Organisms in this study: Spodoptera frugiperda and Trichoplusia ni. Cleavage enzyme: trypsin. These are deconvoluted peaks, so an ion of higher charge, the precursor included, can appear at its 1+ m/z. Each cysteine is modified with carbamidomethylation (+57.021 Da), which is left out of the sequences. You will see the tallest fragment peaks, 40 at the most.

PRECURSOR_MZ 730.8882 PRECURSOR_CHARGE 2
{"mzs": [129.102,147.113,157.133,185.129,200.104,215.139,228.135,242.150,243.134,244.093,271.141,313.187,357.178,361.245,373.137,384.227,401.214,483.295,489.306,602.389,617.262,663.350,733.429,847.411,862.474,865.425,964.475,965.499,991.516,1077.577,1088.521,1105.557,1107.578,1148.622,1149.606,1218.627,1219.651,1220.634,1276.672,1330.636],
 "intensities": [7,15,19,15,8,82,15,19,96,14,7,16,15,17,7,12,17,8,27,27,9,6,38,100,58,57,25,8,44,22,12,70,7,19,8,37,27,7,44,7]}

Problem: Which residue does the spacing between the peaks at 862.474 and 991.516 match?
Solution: Gap: 129.042 | Match: glutamate (E) | Residue mass: 129.043

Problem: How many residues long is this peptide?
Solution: Residues: 12.

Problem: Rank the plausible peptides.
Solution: IELNEEMIQTLK
Match probability: 99%

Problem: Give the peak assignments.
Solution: 243.13 [b2], 215.14 [a2], 1105.56 [y9], 862.47 [y7], 991.52 [y8], 733.43 [y6], 489.31 [y4], 602.39 [y5], 242.15 [int IQ], 361.25 [y3], 357.18 [int ELN], 228.14 [int LN], 147.11 [y1], 244.09 [int NE], 1088.52 [y9-NH3], 129.10 [y1-H2O], 373.14 [int NEE]

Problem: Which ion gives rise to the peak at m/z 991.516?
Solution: m/z 991.516 is y8: the last 8 residues (EEMIQTLK), charge 1+.

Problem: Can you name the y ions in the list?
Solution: y1, y3, y4, y5, y6, y7, y8 and y9.